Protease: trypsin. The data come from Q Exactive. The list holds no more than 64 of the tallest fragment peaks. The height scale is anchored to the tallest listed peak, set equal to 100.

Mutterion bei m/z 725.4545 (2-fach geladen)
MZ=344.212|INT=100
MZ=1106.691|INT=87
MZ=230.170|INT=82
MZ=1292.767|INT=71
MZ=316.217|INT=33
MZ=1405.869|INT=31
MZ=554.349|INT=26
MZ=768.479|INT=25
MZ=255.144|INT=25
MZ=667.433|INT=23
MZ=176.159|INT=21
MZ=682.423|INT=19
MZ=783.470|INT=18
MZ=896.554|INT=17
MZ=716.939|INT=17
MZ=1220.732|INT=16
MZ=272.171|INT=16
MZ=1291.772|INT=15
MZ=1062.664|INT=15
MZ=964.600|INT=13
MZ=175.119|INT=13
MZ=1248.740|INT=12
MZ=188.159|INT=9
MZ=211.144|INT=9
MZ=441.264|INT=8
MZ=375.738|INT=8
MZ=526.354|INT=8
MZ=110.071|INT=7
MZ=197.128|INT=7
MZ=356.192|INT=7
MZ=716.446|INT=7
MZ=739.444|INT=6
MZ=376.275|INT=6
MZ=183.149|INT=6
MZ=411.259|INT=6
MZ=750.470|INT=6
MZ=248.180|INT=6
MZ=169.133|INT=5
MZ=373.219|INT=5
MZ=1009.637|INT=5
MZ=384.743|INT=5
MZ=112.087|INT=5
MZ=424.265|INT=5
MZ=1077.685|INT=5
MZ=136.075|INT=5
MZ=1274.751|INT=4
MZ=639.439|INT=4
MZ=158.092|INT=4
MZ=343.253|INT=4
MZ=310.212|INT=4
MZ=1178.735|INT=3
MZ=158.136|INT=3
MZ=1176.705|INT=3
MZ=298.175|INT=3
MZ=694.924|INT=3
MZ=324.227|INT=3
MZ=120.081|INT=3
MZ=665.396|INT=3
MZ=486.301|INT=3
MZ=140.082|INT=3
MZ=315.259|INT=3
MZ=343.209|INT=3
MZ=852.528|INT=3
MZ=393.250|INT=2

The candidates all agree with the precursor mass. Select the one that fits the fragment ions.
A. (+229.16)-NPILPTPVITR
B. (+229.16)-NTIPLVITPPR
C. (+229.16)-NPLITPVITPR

Choice C ((+229.16)-NPLITPVITPR).

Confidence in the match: secure, 99%
Fragment annotation: 112.09: Imm-R-NH3 | 158.09: y1-NH3 | 169.13: internal-PV-CO | 175.12: y1 | 183.15: internal-PL-CO | 197.13: internal-PV | 211.14: internal-PL | 230.17: intact tag | 255.14: y2-NH3 | 272.17: y2 | 298.18: internal-TPV | 310.21: internal-PVI | 316.22: a1 | 324.23: internal-PLI | 344.21: b1 | 356.19: y3-NH3 | 373.22: y3 | 411.26: internal-ITPV | 441.26: b2 | 486.30: y4 | 526.35: a3 | 554.35: b3 | 639.44: a4 | 665.40: y6-NH3 | 667.43: b4 | 682.42: y6 | 716.45: parent-H2O(2+) | 716.94: parent-NH3(2+) | 750.47: b5-H2O | 768.48: b5 | 783.47: y7 | 896.55: y8 | 964.60: b7 | 1009.64: y9 | 1077.69: b8 | 1106.69: y10 | 1178.74: b9